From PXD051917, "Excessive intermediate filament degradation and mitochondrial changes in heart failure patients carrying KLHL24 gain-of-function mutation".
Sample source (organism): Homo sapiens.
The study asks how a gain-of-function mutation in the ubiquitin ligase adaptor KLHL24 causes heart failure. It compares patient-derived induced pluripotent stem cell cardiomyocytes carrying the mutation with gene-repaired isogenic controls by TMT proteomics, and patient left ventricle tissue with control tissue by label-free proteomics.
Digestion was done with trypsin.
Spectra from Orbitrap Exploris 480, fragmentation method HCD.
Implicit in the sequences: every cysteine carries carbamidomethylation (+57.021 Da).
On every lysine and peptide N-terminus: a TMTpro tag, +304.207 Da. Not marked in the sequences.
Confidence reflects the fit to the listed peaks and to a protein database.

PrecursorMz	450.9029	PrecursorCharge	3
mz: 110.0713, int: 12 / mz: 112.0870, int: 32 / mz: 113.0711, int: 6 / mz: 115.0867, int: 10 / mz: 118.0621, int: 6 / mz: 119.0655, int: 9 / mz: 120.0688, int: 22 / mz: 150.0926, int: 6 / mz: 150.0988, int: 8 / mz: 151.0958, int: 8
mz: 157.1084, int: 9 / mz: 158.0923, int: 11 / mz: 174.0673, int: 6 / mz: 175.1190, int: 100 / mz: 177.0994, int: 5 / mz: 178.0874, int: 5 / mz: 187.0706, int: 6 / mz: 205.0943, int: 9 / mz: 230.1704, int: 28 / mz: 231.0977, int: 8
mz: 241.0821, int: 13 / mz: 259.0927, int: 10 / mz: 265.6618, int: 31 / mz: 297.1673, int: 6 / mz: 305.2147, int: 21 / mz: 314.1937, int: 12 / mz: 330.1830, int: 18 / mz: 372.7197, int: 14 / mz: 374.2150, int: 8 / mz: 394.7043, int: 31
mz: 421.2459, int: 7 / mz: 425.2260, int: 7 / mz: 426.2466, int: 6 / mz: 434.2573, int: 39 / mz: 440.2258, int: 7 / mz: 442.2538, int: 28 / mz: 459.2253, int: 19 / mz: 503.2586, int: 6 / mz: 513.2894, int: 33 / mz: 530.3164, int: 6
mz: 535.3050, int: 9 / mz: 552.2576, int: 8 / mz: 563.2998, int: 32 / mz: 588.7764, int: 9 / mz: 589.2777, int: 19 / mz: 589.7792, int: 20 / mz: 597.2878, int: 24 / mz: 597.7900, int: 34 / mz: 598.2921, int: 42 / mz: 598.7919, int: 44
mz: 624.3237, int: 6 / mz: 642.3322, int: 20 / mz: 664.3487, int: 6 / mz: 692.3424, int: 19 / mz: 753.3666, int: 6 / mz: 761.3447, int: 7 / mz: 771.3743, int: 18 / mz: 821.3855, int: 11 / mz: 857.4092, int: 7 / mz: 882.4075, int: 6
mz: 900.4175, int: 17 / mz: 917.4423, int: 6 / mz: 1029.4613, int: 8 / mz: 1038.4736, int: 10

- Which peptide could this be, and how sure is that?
  EEEEAQRR
P(correct): 99%

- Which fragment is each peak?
  175.1190 y(1)
530.3164 y(4)
265.6618 y(4)++
330.1830 y(5)++
394.7043 y(6)++
917.4423 y(7)
459.2253 y(7)++
434.2573 b(1)
563.2998 b(2)
692.3424 b(3)
821.3855 b(4)
157.1084 y(1)-H2O
158.0923 y(1)-NH3
314.1937 y(2)-NH3
442.2538 y(3)-NH3
513.2894 y(4)-NH3
642.3322 y(5)-NH3
771.3743 y(6)-NH3
900.4175 y(7)-NH3
535.3050 a(2)
664.3487 a(3)
231.0977 int EE-CO
241.0821 int EE-H2O
259.0927 int EE
112.0870 Imm-R-NH3
305.2147 tag ion